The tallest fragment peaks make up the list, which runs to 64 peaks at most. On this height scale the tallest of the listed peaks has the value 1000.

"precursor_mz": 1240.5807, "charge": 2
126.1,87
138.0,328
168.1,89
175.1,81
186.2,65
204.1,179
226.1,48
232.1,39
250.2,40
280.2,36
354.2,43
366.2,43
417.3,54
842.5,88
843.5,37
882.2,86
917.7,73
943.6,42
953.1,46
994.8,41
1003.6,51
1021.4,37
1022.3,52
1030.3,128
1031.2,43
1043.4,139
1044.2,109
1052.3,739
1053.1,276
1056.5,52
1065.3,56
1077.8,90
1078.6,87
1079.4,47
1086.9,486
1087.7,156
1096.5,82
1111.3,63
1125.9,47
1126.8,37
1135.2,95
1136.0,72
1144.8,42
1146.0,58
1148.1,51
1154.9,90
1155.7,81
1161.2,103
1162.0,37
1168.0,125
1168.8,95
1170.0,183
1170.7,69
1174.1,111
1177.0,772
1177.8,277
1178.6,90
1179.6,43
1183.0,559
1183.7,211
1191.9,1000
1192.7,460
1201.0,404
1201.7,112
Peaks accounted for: no ion series assigned
Putative peptide: unassigned
Observed mass: 2479.147 Da

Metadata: The sample originates from Mus musculus. The experiment used Orbitrap Fusion Lumos as its mass spectrometer. Fragment m/z values are accurate only to about 0.5.